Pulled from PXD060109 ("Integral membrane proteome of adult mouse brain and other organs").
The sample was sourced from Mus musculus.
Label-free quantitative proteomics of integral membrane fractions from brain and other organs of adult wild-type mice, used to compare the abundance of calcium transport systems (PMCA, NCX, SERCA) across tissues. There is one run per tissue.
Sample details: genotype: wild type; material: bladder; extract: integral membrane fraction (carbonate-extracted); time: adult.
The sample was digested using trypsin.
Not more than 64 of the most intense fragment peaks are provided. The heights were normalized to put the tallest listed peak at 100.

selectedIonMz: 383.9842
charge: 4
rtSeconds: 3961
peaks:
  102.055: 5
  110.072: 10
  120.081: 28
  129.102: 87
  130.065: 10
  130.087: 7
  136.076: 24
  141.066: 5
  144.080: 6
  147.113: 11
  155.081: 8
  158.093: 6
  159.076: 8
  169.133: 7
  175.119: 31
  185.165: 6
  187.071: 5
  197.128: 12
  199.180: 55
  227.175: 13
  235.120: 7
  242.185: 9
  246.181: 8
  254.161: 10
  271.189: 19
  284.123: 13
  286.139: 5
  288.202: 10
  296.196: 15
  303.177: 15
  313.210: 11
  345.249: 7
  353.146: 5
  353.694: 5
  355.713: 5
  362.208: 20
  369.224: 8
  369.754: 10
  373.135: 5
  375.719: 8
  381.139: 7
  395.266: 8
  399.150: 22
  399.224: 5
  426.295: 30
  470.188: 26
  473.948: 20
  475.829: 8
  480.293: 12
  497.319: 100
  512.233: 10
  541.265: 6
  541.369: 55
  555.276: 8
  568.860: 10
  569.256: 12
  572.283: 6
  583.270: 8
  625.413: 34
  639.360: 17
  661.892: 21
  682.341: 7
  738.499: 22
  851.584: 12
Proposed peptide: IPGEDAVLLKPRPK
Certainty: 0.99
Modified residues: none
Calculated monoisotopic mass: 1531.9086 Da
Precursor error: -0.6 ppm
Explained intensity: 52%
Bonds covered: 10 of 13
Measured neutral mass: 1531.908 Da
Residues the ladder does not order: G3-E4, P11-P13
Peaks accounted for: 497.319 = y(4), 129.102 = y(1)-H2O, 625.413 = y(5), 426.295 = y(7)++, 470.188 = internal-PGEDA, 738.499 = y(6), 399.150 = internal-PGED, 661.892 = y(12)++, 473.948 = y(13)+++, 284.123 = internal-PGE, 569.256 = internal-PGEDAV, 480.293 = y(4)-NH3, 851.584 = y(7), 313.210 = y(5)++, 147.113 = y(1), 512.233 = b(5), 369.754 = y(6)++, 568.860 = y(10)++, 475.829 = y(8)++, 583.270 = b(6), 555.276 = a(6), 130.087 = y(1)-NH3, 682.341 = b(7), 373.135 = internal-GEDA, 355.713 = y(13)++++, 286.139 = internal-DAV, 102.055 = imm E, 399.224 = internal-DAVL